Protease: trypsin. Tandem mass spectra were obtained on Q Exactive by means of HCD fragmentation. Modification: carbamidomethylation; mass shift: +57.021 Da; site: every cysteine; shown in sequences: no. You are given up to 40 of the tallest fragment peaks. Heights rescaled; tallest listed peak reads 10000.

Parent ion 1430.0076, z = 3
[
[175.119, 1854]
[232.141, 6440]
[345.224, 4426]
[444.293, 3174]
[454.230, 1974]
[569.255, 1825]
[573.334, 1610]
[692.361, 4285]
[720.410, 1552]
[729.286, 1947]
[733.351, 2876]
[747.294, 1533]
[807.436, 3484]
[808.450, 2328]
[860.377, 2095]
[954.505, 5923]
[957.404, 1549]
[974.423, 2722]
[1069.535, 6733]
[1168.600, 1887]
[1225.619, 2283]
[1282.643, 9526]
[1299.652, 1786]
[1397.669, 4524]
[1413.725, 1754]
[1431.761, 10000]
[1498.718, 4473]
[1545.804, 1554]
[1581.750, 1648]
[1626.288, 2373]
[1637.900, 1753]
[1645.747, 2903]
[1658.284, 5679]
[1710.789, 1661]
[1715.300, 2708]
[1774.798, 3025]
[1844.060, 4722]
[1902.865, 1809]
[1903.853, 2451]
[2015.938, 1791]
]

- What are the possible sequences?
  ELGATDCINPQDYTKPIQEVLQEM[Oxidation]TDGGVDFSFEVIGR
Confidence in the match: 0.99

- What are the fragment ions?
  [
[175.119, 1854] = y1
[232.141, 6440] = y2
[345.224, 4426] = y3
[444.293, 3174] = y4
[454.230, 1974] = b5-18
[569.255, 1825] = b6-18
[573.334, 1610] = y5
[692.361, 4285] = ?
[720.410, 1552] = y6
[729.286, 1947] = b7-18
[733.351, 2876] = int PQDYTK
[747.294, 1533] = b7
[807.436, 3484] = y7
[808.450, 2328] = ?
[860.377, 2095] = b8
[954.505, 5923] = y8
[957.404, 1549] = b9-17
[974.423, 2722] = b9
[1069.535, 6733] = y9
[1168.600, 1887] = y10
[1225.619, 2283] = y11
[1282.643, 9526] = y12
[1299.652, 1786] = ?
[1397.669, 4524] = y13
[1413.725, 1754] = ?
[1431.761, 10000] = ?
[1498.718, 4473] = y14
[1545.804, 1554] = ?
[1581.750, 1648] = y15-64
[1626.288, 2373] = ?
[1637.900, 1753] = ?
[1645.747, 2903] = y15
[1658.284, 5679] = ?
[1710.789, 1661] = y16-64
[1715.300, 2708] = ?
[1774.798, 3025] = y16
[1844.060, 4722] = ?
[1902.865, 1809] = y17
[1903.853, 2451] = y17 13C
[2015.938, 1791] = y18
]